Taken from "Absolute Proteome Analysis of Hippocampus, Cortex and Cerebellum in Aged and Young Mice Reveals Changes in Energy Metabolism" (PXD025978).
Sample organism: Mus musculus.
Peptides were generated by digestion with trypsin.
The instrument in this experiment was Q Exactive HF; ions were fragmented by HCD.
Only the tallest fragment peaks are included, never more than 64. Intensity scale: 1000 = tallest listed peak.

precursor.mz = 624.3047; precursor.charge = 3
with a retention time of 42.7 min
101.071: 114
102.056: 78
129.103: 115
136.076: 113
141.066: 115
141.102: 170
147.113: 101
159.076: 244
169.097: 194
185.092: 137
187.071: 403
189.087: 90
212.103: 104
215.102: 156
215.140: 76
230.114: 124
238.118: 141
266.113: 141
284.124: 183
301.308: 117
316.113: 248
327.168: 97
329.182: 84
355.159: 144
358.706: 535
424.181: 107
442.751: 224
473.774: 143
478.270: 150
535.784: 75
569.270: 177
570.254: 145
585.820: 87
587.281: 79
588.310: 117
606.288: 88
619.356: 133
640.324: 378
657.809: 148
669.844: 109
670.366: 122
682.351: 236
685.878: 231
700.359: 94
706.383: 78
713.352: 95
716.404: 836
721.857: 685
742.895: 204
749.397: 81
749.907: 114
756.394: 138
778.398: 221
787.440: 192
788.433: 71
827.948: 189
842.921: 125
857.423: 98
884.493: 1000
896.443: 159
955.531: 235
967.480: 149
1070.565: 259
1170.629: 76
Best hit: GEEIYSMDEGIRTRSK
P(correct): 90%
Other candidates: none in contention
Mods: none; Chemical formula: C77H127N23O29S; Monoisotopic mass: 1869.8891 Da; Matched intensity: 24%; Cleavages seen: 6 of 15; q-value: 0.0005
Matched peaks:
  102.056 immonium E
  129.103 y1-H2O
  136.076 immonium Y
  147.113 y1
  159.076 a2
  187.071 b2
  316.113 b3
  473.774 y8(2+)
  640.324 y11(2+)
  721.857 y12(2+)
  778.398 y13(2+)
  842.921 y14(2+)
Likely interfering peptide: QTAASAGLVDAPAPSAASRK/3 at m/z 623.67, with b2 230.114, b7 587.281, y6 619.356, b8 700.359, y7 716.404, y8 787.440, y9 884.493, y10 955.531, y11 1070.565